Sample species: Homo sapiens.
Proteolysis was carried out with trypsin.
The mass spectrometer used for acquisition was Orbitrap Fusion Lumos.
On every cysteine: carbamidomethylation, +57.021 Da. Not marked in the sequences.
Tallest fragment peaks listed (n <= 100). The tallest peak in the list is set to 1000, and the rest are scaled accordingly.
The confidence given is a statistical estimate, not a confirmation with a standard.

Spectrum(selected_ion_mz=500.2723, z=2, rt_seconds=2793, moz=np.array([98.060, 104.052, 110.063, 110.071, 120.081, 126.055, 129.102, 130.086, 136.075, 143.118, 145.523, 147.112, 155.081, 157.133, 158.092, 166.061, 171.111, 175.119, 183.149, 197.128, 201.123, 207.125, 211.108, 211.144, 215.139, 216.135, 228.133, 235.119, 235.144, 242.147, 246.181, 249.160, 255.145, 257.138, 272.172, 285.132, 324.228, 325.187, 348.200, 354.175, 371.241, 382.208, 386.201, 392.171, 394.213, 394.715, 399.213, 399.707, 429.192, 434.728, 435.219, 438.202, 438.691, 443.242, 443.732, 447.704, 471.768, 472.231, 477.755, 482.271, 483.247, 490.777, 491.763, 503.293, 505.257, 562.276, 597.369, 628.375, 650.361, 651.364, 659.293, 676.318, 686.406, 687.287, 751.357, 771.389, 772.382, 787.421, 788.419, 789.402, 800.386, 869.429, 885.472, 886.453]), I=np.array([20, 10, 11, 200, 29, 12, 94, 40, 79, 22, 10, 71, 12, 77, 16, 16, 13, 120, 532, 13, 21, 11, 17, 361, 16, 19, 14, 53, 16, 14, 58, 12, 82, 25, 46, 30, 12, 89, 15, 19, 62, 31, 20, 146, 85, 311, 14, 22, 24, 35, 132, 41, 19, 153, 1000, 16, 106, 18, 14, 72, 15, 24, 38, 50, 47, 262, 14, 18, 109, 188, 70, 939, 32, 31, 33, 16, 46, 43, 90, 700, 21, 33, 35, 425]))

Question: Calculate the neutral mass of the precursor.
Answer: M = (m/z − 1.00728) × 2 = 998.530 Da.

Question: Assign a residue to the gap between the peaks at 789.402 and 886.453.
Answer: Observed 97.051, residue mass 97.053, matched to proline (P).

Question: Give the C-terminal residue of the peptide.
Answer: It is arginine (R).

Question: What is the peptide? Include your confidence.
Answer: IPLNGLGCR, 99%

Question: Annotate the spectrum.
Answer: 175.119: y1; 392.171: y3; 505.257: y4; 562.276: y5; 676.318: y6; 789.402: y7; 886.453: y8; 443.732: y8++; 211.144: b2; 324.228: b3; 158.092: y1-NH3; 659.293: y6-NH3; 772.382: y7-NH3; 869.429: y8-NH3; 435.219: y8-NH3++; 183.149: a2; 491.763: p-NH3++; 143.118: internal GL-CO; 171.111: internal GL; 228.133: internal LN; 325.187: internal PLN; 382.208: internal PLNG
Looks chimeric with: LPHFQLSR, charge 2, m/z 499.28; its peaks: 348.200: b3; 503.293: y4; 650.361: y5; 787.421: y6